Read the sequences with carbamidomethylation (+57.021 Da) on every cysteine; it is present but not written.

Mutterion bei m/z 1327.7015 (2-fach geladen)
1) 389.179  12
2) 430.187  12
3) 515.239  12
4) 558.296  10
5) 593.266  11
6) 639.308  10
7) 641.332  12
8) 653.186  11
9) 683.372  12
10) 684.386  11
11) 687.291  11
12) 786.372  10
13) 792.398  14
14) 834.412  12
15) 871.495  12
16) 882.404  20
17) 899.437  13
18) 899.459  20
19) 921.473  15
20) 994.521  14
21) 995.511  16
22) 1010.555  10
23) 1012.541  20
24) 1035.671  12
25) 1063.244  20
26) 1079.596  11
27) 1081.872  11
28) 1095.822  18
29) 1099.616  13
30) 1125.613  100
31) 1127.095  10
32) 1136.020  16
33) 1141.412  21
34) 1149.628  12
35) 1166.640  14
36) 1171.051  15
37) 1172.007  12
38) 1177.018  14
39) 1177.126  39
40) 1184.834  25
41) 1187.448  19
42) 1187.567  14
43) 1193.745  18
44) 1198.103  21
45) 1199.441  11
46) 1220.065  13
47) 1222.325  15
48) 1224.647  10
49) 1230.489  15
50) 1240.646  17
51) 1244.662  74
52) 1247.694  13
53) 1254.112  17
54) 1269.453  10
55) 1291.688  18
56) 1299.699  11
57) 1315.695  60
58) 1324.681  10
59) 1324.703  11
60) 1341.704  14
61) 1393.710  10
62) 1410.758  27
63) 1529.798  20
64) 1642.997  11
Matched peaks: 834.41 [y9] | 1244.66 [y13] | 1315.70 [y14 +A] | 1529.80 [y16 +DV] | 430.19 [b4] | 786.37 [b7 +QDL] | 899.44 [b8 +L] | 1012.54 [b9 +L] | 1125.61 [b10 +L] | 1240.65 [b11 +D] | 1410.76 [b13 +VA] | 882.40 [b8-NH3] | 994.52 [b9-H2O] | 995.51 [b9-NH3] | 1393.71 [b13-NH3]
Assignment: SENVQDLLLLDVAPLSLGLETAGGVM (0.90)
Elemental formula: C116H196N28O40S
Cleavages seen: 9 of 25
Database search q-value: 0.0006
Measured neutral mass: 2653.388 Da
Termini: one end was not made by the enzyme
Residues whose order the peaks leave open: S1-V4, Q5-L7, P14-L17, G18-M26

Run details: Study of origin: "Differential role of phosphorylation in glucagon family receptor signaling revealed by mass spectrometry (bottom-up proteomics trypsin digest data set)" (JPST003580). Taxon: Homo sapiens. FreeStyle 293-F lysates; anti-FLAG (or streptavidin) enrichment on AssayMap Bravo; reduction, alkylation, trypsin/Lys-C digest; nanoElute C18 80 min gradient on timsTOF Pro, DDA-PASEF and DIA-PASEF; Mascot search and Skyline quantification. Sample conditions: strain: FreeStyle 293-F; material: cells; treatment: biotinylated GCGR antagonist; dose: 1 µM; time: 10 min. Peptides were produced with trypsin as the protease.